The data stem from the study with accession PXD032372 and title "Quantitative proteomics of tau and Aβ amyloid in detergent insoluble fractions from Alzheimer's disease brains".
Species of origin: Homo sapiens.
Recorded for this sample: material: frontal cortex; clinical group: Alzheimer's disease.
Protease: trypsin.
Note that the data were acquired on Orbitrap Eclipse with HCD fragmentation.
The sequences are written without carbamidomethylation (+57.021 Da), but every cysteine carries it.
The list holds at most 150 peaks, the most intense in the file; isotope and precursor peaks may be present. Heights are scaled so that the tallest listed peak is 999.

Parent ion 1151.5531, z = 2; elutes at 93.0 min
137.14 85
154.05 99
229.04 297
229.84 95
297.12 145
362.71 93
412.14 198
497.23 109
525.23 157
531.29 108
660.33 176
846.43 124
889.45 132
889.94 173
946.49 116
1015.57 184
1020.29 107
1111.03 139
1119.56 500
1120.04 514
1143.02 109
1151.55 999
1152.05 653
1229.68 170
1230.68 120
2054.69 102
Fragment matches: 531.29 y4 | 660.33 y5 +E | 1015.57 y8 +NKL | 1229.68 y10 +TI | 889.45 y15 2+ | 297.12 b3 +(-17.03)-QNA | 412.14 b4 +D | 525.23 b5 +I | 1143.02 parent-NH3 2+ | 1151.55 parent 2+ | 1152.05 parent 2+ 13C | 1230.68 y10 13C
Likeliest peptide: (-17.03)-QNADISAM(+15.99)QDTINKLENELR (0.90)
Modified residues: cyclisation to pyroglutamate on the N-terminus and oxidation on M8; Chemical formula: C94H156N28O37S; Monoisotopic mass: 2301.0907 Da; Mass error: +0.4 ppm; Share of listed intensity explained: 55%; Observed mass: 2301.092 Da